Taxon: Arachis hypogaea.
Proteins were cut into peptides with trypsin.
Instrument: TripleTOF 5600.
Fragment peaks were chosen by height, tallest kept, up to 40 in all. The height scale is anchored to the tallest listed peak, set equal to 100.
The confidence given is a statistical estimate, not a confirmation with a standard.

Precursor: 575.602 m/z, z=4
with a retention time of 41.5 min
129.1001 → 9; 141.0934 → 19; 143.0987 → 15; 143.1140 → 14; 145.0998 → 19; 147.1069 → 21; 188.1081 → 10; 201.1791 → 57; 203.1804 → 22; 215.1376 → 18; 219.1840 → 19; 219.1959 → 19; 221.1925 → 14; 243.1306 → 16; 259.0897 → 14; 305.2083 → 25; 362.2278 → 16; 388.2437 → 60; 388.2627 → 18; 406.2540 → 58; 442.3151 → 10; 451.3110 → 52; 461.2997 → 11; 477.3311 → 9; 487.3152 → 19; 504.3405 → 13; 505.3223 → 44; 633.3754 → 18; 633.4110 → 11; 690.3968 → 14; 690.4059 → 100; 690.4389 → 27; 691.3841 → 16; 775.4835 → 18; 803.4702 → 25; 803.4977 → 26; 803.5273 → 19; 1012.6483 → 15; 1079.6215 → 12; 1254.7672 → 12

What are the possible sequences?
- [+304.2054]-TVQGLIEELEK[+304.2054]K[+304.2054]	99%

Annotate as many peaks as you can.
intact tag 305.2083, b1 406.2540, y2^2 442.3151, y1 451.3110, a2 477.3311, b2-H2O 487.3152, b2 505.3223, b3 633.3754, b4 690.4059, a5 775.4835, b5 803.4977, y3 1012.6483, y5 1254.7672